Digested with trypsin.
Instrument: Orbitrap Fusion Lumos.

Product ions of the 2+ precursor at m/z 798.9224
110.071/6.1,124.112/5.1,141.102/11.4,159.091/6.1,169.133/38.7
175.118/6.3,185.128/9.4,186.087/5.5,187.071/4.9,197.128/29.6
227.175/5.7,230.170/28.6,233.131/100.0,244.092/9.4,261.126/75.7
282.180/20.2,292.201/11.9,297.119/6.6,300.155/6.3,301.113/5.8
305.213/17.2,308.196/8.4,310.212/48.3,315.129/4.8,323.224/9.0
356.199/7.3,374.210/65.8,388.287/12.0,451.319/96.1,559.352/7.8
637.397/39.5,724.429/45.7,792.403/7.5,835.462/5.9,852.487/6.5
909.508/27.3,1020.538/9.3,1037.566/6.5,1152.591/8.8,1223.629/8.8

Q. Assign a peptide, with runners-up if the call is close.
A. M[Oxidation]LLADQGQSWK[TMTpro]
Assignment confidence: almost certain, 99%
Also possible: none found

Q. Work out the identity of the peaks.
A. y1 at 451.319, y2 at 637.397, y3 at 724.429, y4 at 852.487, y5 at 909.508, y6 at 1037.566, y7 at 1152.591, y8 at 1223.629, b2 at 261.126, b3 at 374.210, y4-NH3 at 835.462, y6-NH3 at 1020.538, b2-CH4SO at 197.128, b3-CH4SO at 310.212, b3-H2O at 356.199, a2 at 233.131, int(LA) at 185.128, int(QG) at 186.087, int(AD) at 187.071, int(LL) at 227.175, int(DQ) at 244.092, int(LAD) at 300.155, int(DQG) at 301.113, int(ADQ) at 315.129, imm. W at 159.091, cleaved tag at 305.213

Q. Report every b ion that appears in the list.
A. b2 and b3.

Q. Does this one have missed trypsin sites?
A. No.

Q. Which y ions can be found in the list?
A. y1, y2, y3, y4, y5, y6, y7 and y8.

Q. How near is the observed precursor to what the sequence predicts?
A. The deviation from the calculated m/z of 798.9224 is 0.0 ppm.